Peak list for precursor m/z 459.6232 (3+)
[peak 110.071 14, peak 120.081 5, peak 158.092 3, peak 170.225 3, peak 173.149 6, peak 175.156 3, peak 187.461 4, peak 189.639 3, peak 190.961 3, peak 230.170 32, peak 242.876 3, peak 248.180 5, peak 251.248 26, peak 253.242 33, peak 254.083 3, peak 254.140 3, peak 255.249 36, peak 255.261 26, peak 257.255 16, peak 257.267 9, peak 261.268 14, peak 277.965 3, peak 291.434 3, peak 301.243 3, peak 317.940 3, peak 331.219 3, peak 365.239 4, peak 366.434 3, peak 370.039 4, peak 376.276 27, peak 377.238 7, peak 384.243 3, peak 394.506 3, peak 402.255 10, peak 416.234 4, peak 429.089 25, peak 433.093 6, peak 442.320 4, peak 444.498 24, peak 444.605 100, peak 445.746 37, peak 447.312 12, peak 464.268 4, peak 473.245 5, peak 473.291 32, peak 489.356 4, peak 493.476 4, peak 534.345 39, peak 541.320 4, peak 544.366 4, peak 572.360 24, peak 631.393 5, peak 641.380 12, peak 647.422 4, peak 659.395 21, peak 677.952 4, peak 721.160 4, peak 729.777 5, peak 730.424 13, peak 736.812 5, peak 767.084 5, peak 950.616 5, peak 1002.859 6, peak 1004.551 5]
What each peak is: y1+ = 376.28, y2+ = 447.31, y3+ = 534.35, y4+ = 647.42, b1+ = 331.22, b2+ = 402.26, b3+ = 473.29, b4+ = 572.36, b5+ = 659.40, b6+ = 730.42, b2-H2O+ = 384.24, b5-H2O+ = 641.38, a4+ = 544.37, a5+ = 631.39, whole tag = 230.17
Top candidate: (tmt)-TAAVSAISAK(tmt)
Est. probability: 0.99
Formula: C55[13C]8H111N13[15N]2O18; Cleavages seen: 9 of 9; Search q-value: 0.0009; Source protein: Ketimine reductase mu-crystallin (A0A3Q2G1J1); Organism: Cyprinodon variegatus; Measured neutral mass: 1375.848 Da

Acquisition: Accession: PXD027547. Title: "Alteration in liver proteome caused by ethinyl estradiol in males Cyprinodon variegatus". The sample was obtained from Cyprinodon variegatus. Recorded for this sample: run type: fraction series; material: liver; sex: male; TMT mix: 5 ethinyl estradiol 100 ng/L pools and 5 solvent control (DMSO) pools; time: 7 days exposure. Protease: trypsin. The instrument in this experiment was LTQ Orbitrap Elite.